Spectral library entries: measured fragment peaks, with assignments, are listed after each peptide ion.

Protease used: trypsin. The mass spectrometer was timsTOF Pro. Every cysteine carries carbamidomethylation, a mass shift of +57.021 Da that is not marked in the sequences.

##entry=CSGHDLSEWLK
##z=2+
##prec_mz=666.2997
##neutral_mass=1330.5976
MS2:
397.128 [0.106]
414.150 [0.234] "a4"
425.119 [0.147]
442.146 [0.174] "b4"
446.274 [0.151] "y3"
514.260 [0.185] "y8^2+"
514.758 [0.260]
537.709 [0.107]
542.769 [0.455] "y9^2+"
557.170 [0.592] "b5"
575.310 [0.179] "y4"
587.287 [0.107]
643.334 [0.088]
653.232 [0.103]
654.224 [0.120]
657.295 [0.285] "prec-H2O^2+"
657.791 [0.624] "prec-NH3^2+"
658.783 [0.196]
659.313 [0.165]
662.343 [0.404] "y5"
668.319 [0.749]
670.252 [0.483] "b6"
726.280 [0.105]
740.275 [0.091]
757.278 [0.261] "b7"
775.427 [0.253] "y6"
825.333 [0.152]
858.328 [0.136] "a8"
868.321 [0.209] "b8-H2O"
886.326 [1.000] "b8"
890.451 [0.483] "y7"
1029.423 [0.139]
1054.391 [0.189] "b9-H2O"
1072.404 [0.665] "b9"
1074.407 [0.101]
1084.533 [0.098] "y9"
1085.533 [0.109] "y9 isotope"
1141.543 [0.124]
1185.482 [0.328] "b10"
1185.509 [0.092]
ID confidence: 0.99

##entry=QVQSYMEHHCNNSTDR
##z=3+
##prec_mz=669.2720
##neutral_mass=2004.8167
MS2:
338.179 [0.103] "b3-H2O"
407.201 [0.074]
502.196 [0.095] "y8^2+"
570.732 [0.203] "y9^2+"
571.728 [0.112]
587.556 [0.081]
592.259 [0.107] "y5"
593.562 [0.078] "y14^3+"
615.293 [0.146]
635.248 [0.106] "y10^2+"
635.750 [0.210]
648.235 [0.109]
652.255 [0.107]
654.307 [0.095]
657.593 [0.074]
657.925 [0.106]
658.919 [0.094]
662.975 [0.119]
663.266 [0.553] "prec-H2O^3+"
663.604 [1.000] "prec-NH3^3+"
670.937 [0.151]
700.777 [0.078] "y11^2+"
701.268 [0.238]
706.302 [0.109] "y6"
759.281 [0.088]
782.295 [0.155] "y12^2+"
817.307 [0.079] "y13-NH3^2+"
819.376 [0.083]
825.814 [0.475] "y13^2+"
826.299 [0.206]
866.334 [0.166] "y7"
881.336 [0.331] "y14-NH3^2+"
882.372 [0.093]
889.844 [0.574] "y14^2+"
890.836 [0.091]
921.437 [0.079]
939.376 [0.106] "y15^2+"
939.876 [0.152] "y15^2+ isotope"
985.391 [0.074] "y8-H2O"
1003.395 [0.222] "y8"
ID confidence: 0.99